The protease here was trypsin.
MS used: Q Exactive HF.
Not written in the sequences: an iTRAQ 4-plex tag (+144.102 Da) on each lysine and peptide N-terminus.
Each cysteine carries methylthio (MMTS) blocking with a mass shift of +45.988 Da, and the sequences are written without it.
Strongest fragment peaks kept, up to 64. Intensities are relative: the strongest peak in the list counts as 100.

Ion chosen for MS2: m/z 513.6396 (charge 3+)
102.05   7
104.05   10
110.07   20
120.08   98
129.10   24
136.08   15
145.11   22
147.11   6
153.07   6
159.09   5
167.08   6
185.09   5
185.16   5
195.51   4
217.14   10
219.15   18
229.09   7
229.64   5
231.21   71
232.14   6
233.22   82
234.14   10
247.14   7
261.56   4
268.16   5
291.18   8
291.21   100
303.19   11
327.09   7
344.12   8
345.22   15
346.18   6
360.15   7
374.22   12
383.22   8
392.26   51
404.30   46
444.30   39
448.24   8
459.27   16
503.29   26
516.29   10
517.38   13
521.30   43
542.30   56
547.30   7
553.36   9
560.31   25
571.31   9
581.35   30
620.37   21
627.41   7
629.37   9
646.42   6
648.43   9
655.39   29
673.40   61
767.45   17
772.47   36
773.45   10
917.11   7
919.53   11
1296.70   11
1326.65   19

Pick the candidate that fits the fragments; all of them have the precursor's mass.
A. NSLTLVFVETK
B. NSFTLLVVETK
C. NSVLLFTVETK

It's A: NSLTLVFVETK. Counting the matched b and y ions gives 10 for A, 6 for B and 6 for C.

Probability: 98%
Ion assignments: y1 = 291.21, y2 = 392.26, y3 = 521.30, y4 = 620.37, b2 = 346.18, b3 = 459.27, b4 = 560.31, b5 = 673.40, b6 = 772.47, b7 = 919.53, y3-H2O = 503.29, b4-H2O = 542.30, b5-H2O = 655.39, internal VF-CO = 219.15, internal VF = 247.14, immonium E = 102.05, immonium F = 120.08, intact tag = 145.11